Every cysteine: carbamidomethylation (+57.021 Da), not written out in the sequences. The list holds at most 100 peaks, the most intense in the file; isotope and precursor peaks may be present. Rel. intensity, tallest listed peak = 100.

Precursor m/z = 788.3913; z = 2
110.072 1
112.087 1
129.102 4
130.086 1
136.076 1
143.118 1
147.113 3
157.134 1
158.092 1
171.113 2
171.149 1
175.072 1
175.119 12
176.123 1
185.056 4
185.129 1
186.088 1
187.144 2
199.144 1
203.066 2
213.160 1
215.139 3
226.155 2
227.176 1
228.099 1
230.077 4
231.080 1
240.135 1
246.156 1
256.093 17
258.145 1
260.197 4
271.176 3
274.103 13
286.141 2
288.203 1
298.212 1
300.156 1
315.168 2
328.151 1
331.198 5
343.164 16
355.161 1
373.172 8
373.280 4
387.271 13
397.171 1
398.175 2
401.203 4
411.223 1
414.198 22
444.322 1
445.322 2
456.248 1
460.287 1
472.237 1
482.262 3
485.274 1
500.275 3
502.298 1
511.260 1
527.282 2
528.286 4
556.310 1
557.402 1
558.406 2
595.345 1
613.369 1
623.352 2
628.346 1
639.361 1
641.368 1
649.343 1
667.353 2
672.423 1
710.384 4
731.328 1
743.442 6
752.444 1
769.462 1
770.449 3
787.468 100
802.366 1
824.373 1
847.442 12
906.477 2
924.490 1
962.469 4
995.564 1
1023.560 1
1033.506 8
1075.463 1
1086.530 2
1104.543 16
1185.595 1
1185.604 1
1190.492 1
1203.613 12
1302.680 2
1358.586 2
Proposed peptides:
1) DSAVVAADHSYTLAR	near certain, 99%
Modified residues: none | Elemental formula: C67H106N20O24 | Monoisotopic mass: 1574.7689 Da | Precursor mass error: -0.5 ppm | Share of listed intensity explained: 36%
Fragment assignments: 256.093 (b3-18); 1104.543 (y10); 274.103 (b3); 847.442 (y7); 1203.613 (y11); 175.119 (y1); 373.172 (b4); 1033.506 (y9); 185.056 (b2-18); 962.469 (y8); 710.384 (y6); 215.139 (internal-TL); 187.144 (internal-TL-28); 1086.530 (y10-18); 1302.680 (y12); 623.352 (y5); 203.066 (b2); 171.113 (internal-AV); 258.145 (internal-SAV); 185.129 (internal-LA); 110.072 (immonium H); 158.092 (y1-17); 143.118 (internal-AV-28); 355.161 (b4-18); 157.134 (internal-LA-28); 472.237 (b5); 171.149 (internal-VV-28); 460.287 (y4); 136.076 (immonium Y); 199.144 (internal-VV); 176.123 (y1 isotope); 246.156 (y2); 1185.604 (y11-18); 175.072 (a2); 112.087 (immonium R-17); 240.135 (internal-SAV-18)

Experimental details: Species in the dataset: Spodoptera frugiperda and Trichoplusia ni. Cleaved with trypsin. The software merged each recognised isotope cluster into one peak at charge 1.